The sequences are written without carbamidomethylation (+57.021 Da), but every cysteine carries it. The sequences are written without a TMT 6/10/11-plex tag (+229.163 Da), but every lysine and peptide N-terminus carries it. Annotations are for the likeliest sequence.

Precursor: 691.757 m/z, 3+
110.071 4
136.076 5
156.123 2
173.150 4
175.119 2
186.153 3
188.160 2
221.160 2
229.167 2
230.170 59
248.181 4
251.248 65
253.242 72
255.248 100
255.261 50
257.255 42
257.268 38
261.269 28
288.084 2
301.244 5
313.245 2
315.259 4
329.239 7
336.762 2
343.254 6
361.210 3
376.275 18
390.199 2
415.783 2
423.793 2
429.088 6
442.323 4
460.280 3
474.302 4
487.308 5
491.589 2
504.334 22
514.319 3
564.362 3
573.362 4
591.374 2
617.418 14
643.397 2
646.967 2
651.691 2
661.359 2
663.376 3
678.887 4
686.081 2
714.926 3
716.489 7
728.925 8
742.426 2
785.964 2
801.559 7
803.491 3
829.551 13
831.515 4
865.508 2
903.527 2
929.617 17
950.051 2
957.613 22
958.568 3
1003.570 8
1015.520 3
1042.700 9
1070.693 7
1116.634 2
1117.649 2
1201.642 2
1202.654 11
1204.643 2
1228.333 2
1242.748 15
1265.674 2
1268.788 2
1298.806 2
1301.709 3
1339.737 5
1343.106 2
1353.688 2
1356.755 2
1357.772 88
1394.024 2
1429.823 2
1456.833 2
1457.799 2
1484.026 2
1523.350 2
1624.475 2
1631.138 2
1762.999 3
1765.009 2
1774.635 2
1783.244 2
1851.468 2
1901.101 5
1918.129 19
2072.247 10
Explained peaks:
376.275 y1
504.334 y2
617.418 y3
716.489 y4
831.515 y5
1003.570 y7
1116.634 y8
343.254 b1
829.551 b3
957.613 b4
1070.693 b5
564.362 b6++
1242.748 b7
1357.772 b8
1456.833 b9
728.925 b9++
487.308 y2-NH3
315.259 a1
801.559 a3
929.617 a4
1042.700 a5
686.081 parent-NH3+++
288.084 int(GDD)
230.170 cleaved tag
Best candidate: IKEQLGDDVIQK (very strong)
Mods: only the fixed ones

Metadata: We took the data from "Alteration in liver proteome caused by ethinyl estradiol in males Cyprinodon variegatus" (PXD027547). This sample is of Cyprinodon variegatus origin. Sample conditions: run type: fraction series; material: liver; sex: male; TMT mix: 5 ethinyl estradiol 100 ng/L pools and 5 solvent control (DMSO) pools; time: 7 days exposure. The enzyme used for digestion was trypsin. Measurements were performed with LTQ Orbitrap Elite as the instrument.